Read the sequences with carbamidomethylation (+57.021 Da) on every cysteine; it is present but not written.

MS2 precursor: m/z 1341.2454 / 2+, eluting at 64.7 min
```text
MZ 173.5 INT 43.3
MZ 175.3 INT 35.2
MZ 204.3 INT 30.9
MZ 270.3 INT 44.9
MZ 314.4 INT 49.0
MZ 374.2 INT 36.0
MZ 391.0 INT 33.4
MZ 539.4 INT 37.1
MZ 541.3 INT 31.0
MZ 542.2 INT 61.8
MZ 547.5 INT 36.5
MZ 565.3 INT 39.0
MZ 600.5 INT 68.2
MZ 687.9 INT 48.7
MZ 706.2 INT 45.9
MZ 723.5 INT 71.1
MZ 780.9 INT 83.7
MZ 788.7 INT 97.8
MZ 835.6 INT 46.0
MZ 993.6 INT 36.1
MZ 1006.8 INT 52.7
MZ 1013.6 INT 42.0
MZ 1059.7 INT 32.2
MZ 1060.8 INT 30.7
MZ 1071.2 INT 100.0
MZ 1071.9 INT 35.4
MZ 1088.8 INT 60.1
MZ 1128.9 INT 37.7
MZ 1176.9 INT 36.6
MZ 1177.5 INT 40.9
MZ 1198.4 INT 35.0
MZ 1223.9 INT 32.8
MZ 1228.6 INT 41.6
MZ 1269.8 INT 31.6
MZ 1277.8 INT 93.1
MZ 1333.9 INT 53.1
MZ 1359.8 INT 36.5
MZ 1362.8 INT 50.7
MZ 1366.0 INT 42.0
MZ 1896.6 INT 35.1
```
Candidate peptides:
#1 SILIDEKTPILVQGITGDKGTFHAK (weak)
Observed mass: 2680.476 Da
Fragment matches: {"173.5": "a2", "314.4": "b3", "788.7": "y7", "1223.9": "b11", "1359.8": "y13"}

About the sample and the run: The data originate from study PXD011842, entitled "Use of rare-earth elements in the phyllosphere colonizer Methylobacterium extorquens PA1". Sample species: Methylorubrum extorquens PA1. The sample: strain: PA1; material: bacterial cells. The protease used was trypsin. Spectra were acquired by HCD fragmentation; the instrument was Orbitrap Fusion. Fragments were measured at unit resolution, so match them within 0.5 m/z.